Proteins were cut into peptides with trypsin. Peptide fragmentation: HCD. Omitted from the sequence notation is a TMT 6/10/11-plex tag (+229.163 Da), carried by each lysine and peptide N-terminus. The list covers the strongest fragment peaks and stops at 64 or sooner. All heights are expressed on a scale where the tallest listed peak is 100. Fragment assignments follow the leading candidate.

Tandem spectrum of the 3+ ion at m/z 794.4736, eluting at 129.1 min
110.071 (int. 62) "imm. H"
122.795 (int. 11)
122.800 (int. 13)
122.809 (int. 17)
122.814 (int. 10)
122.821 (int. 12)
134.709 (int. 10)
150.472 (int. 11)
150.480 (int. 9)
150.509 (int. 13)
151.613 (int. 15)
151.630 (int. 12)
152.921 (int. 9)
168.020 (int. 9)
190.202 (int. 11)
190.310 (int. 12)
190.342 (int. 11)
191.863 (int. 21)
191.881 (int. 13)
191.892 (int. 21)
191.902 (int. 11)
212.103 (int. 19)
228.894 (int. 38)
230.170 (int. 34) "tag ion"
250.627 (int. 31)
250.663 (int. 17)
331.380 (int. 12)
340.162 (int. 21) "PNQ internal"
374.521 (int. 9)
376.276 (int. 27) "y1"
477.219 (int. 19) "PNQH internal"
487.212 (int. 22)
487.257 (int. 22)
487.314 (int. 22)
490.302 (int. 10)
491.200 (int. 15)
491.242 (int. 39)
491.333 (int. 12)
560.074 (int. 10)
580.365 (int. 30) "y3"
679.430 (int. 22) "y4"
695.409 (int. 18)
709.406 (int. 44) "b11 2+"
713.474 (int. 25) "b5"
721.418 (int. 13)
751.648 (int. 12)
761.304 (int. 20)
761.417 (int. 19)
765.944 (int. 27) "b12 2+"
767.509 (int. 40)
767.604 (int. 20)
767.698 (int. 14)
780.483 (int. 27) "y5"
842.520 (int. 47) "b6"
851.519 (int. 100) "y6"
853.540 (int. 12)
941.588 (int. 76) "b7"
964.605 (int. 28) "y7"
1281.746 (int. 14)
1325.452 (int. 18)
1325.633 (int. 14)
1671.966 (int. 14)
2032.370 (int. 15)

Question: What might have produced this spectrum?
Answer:
* SLIGIEVPNQHIATVGFK | 99%

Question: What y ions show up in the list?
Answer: y1, y3, y4, y5, y6 and y7.

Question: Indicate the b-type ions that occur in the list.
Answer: b5, b6, b7, b11 and b12.

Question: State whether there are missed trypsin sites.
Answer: No missed sites.

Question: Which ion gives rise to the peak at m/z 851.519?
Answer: It is y6 at m/z 851.519: the last 6 residues (ATVGFK), charge 1+.